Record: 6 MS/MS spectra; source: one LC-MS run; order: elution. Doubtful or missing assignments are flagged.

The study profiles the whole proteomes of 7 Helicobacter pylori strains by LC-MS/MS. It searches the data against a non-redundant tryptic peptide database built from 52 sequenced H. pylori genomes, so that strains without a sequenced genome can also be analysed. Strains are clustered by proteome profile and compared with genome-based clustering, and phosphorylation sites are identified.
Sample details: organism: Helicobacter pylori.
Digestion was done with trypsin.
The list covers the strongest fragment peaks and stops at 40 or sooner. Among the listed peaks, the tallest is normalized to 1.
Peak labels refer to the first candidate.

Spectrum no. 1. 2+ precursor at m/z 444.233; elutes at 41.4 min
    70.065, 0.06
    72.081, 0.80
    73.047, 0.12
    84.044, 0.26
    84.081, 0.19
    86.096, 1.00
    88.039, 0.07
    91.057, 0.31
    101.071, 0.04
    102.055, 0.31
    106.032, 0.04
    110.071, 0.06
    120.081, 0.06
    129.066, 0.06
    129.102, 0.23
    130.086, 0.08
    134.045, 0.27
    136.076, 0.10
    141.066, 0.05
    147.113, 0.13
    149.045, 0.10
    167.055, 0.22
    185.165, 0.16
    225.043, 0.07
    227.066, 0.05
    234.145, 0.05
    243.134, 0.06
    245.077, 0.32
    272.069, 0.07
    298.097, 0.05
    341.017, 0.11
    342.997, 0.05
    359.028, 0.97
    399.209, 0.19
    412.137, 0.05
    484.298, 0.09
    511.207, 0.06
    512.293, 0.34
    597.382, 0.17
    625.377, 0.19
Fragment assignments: y1 +D (134.045), b3 +[Carbamidomethyl]-RNA (399.209), b4 +L (512.293), b5 +L (625.377), y2-H2O (245.077), a4 (484.298), a5 (597.382), immonium E-H2O (84.044), immonium L/I (86.096), immonium D (88.039), immonium E (102.055)
Proposed sequence: [Carbamidomethyl]-RNALLED
Confidence: tentative
Other candidates: -

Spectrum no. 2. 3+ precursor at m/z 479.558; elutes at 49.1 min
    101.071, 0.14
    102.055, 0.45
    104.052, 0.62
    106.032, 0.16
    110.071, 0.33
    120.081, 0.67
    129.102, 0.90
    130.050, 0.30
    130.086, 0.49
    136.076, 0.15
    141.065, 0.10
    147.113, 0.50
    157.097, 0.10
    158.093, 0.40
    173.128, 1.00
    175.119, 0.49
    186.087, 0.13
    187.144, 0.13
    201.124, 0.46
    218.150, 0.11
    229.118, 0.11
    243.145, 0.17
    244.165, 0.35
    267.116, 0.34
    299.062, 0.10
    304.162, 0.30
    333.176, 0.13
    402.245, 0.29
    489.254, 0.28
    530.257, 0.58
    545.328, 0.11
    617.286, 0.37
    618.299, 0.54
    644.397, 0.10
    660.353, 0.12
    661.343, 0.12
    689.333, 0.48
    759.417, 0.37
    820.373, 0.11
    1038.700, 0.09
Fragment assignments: y1 +R (175.119), y2 +E (304.162), y4 +PE (530.257), y5 +S (617.286), b3 +[Carbamidomethyl]-RQF (489.254), b4 +E (618.299), b5 +A (689.333), b6 +M (820.373), y1-NH3 (158.093), a5 (661.343), immonium Q (101.071), immonium E (102.055), immonium M (104.052), immonium F (120.081)
Proposed sequence: [Carbamidomethyl]-RQFEAMSPEER
Confidence: tentative
Other candidates: -

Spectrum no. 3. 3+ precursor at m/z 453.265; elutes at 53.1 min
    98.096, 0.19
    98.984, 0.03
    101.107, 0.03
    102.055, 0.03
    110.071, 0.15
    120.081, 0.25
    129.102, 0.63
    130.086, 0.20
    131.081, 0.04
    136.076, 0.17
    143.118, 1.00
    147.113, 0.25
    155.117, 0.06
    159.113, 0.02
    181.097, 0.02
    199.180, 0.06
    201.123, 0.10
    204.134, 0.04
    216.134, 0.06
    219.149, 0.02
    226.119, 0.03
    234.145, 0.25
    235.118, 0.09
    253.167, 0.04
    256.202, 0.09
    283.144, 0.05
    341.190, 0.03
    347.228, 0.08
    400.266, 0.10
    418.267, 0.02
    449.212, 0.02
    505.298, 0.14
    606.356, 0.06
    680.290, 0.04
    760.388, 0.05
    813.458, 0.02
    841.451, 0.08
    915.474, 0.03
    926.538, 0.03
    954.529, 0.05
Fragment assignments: y1 +K (147.113), y2 +S (234.145), y3 +L (347.228), y4 +A (418.267), y5 +S (505.298), y1-H2O (129.102), y1-NH3 (130.086), y2-H2O (216.134), y4-NH3(2+) (201.123), a1 (143.118), a2 (256.202), immonium K (101.107)
Proposed sequence: [Carbamidomethyl]-LLRPNTTSALSK
Confidence: fair
Other candidates: -

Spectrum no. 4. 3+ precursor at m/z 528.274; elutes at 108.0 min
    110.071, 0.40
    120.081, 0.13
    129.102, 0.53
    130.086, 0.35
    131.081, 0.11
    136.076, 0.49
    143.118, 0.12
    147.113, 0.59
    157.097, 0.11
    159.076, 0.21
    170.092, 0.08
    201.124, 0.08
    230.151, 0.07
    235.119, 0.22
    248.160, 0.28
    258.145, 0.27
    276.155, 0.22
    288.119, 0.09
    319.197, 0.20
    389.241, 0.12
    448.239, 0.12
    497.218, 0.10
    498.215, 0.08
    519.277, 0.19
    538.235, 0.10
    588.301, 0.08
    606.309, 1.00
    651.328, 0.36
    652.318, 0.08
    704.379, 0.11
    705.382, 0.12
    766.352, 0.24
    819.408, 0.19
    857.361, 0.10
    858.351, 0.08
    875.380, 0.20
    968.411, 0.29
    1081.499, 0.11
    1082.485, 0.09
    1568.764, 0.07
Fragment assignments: y1 +K (147.113), y2 +E (276.155), y3 +L (389.241), y6 +SDI (704.379), y7 +D (819.408), b2 +[Carbamidomethyl]-IS (258.145), b6 (651.328), b10 (1081.499), y1-H2O (129.102), y1-NH3 (130.086), a1 (143.118), a2 (230.151), immonium H (110.071)
Proposed sequence: [Carbamidomethyl]-ISGHQALDSDILEK
Confidence: speculative
Other candidates: ISGH[Carbamidomethyl]QALDSDILEK (speculative)

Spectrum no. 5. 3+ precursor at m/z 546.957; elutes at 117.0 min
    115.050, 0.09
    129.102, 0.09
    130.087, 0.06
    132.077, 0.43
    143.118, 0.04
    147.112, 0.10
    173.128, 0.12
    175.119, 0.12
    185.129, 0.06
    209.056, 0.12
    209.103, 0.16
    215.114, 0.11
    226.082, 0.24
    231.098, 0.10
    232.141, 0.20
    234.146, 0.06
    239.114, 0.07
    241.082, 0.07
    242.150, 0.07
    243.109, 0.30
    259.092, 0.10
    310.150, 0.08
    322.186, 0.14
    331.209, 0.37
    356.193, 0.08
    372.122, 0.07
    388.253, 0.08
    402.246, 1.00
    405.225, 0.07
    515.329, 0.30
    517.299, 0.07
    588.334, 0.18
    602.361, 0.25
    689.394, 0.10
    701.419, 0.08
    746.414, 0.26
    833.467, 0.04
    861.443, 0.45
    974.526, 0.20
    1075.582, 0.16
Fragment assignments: y1 +R (175.119), y2 +G (232.141), y3 +V (331.209), y4 +A (402.246), y5 +L (515.329), y6 +S (602.361), y7 +S (689.394), y8 +G (746.414), y9 +N[Deamidated] (861.443), y10 +L (974.526), y11 +T (1075.582), b2 +NQ (243.109), b3 +L (356.193), b2-NH3 (226.082), a2 (215.114), int(LA) (185.129), int(AH) (209.103), int(HT) (239.114), int(QL) (242.150), int(AHT) (310.150), int(LAH) (322.186)
Proposed sequence: NQLAHTLN[Deamidated]GSSLAVGR
Confidence: firm
Other candidates: -
Mods: deamidation on N8; Theoretical neutral mass: 1637.8485 Da; Share of listed intensity explained: 70%; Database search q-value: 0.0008

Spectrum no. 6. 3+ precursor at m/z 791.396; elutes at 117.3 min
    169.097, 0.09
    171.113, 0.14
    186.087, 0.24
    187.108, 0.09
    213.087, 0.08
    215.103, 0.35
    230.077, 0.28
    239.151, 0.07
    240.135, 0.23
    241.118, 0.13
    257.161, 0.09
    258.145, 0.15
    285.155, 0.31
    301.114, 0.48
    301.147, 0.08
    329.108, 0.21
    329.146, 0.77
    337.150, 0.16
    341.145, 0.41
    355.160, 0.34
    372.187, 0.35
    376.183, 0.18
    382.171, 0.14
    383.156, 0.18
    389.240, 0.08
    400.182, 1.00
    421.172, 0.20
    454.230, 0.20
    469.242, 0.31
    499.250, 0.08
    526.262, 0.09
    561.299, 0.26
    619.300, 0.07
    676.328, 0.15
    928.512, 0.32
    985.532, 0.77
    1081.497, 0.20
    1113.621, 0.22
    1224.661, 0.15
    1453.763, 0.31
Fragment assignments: y3 +NDK (376.183), y4 +K[Carbamidomethyl] (561.299), y5 +D (676.328), y8 +PIV (985.532), y9 +K (1113.621), y12 +PDQ (1453.763), b2 +VD (215.103), b3 +N (329.146), b4 +A (400.182), b5 +V (499.250), y10-NH3 (1224.661), b4-H2O (382.171), b4-NH3 (383.156), a2 (187.108), a3 (301.147), a4 (372.187), int(AV) (171.113), int(NA) (186.087), int(DP) (213.087), int(DN) (230.077), int(VAS-H2O) (240.135), int(QK) (257.161), int(VAS) (258.145), int(NAV) (285.155), int(DNA) (301.114), int(PDQ) (341.145), int(ASFD) (421.172), int(PDQK) (469.242)
Proposed sequence: VDNAVASFDPDQKPIVDK[Carbamidomethyl]NDK
Confidence: fair
Other candidates: -